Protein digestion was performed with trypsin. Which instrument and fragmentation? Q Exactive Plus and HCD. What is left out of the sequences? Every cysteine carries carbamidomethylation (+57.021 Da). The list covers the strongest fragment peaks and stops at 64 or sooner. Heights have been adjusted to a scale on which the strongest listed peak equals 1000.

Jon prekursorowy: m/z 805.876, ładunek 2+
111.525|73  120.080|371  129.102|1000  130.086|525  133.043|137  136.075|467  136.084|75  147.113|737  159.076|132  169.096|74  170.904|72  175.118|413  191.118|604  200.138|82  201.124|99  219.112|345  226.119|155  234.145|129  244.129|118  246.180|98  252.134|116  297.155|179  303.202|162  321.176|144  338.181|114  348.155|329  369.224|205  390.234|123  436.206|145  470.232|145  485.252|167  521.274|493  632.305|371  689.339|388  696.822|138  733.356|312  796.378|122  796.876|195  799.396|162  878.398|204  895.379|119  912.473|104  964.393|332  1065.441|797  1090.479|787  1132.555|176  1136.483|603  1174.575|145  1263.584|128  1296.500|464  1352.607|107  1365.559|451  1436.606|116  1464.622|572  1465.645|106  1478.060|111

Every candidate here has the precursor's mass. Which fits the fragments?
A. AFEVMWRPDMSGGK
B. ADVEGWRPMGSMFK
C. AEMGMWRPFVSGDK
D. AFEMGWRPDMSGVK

AFEMGWRPDMSGVK (D). The b and y ions that match come to 7 for A, 2 for B, 2 for C and 16 for D.

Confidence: high
Peak identities: y1-H2O = 129.102 | b9 = 1090.479 | y1 = 147.113 | a2 = 191.118 | b13 = 1464.622 | y1-NH3 = 130.086 | y5 = 521.274 | b12 = 1365.559 | y11 2+ = 632.305 | immonium F = 120.080 | b2 = 219.112 | b3 = 348.155 | y7 = 733.356 | b7 = 878.398 | precursor-H2O 2+ = 796.876 | y10 = 1132.555 | y3 = 303.202 | y12 2+ = 696.822 | y11 = 1263.584 | y4 = 390.234 | y2 = 246.180
Probable second peptide in the scan: GVSACATCDGFFYR, 2+, precursor 805.84. Ions: y1 = 175.118 | b3 = 244.129 | y2 = 338.181 | y3 = 485.252 | y5 = 689.339 | y7 = 964.393 | y8 = 1065.441 | y9 = 1136.483